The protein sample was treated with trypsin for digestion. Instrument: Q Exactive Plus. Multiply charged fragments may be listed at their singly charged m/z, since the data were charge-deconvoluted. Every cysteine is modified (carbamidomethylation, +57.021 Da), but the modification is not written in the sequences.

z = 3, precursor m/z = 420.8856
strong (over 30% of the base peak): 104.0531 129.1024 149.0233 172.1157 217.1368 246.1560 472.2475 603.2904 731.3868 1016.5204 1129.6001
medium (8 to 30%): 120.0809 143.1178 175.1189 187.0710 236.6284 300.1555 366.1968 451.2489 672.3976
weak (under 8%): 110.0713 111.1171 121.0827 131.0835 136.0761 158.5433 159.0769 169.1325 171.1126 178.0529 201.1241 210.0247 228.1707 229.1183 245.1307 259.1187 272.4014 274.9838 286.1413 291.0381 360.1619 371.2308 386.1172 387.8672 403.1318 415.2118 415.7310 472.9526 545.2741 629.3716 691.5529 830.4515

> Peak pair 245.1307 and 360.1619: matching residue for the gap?
The gap is 115.0312, which matches aspartate (D), residue mass 115.0269.

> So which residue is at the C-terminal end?
Arginine, symbol R.

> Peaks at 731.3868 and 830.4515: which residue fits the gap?
Difference 99.0647, in line with valine (V) (residue mass 99.0684).

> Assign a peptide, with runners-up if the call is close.
MLDAVKMPEAR
Confidence in the match: very strong, 99%

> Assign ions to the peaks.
{"y1": 175.12, "y2": 246.16, "y4": 472.25, "y4²⁺": 236.63, "y5": 603.29, "y6": 731.39, "y6²⁺": 366.20, "y7": 830.45, "y7²⁺": 415.73, "y8²⁺": 451.25, "y9": 1016.52, "y10": 1129.60, "b2": 245.13, "b3": 360.16, "a2": 217.14, "precursor-NH3³⁺": 415.21, "int AV-CO": 143.12, "int DA-CO": 159.08, "int AV": 171.11, "int DA": 187.07, "int LD-CO": 201.12, "int VK": 228.17, "int LD": 229.12, "int DAV": 286.14, "int LDA": 300.16, "M immonium": 104.05}

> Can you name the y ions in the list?
y1, y2, y4, y5, y6, y7, y8, y9 and y10.

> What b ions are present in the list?
b2 and b3.

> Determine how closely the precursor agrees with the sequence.
The m/z should be 420.8861 in theory, so the error is -1.3 ppm.

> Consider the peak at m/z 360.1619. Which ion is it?
The signal at m/z 360.1619 corresponds to b3, namely the first 3 residues (MLD), charge 1+.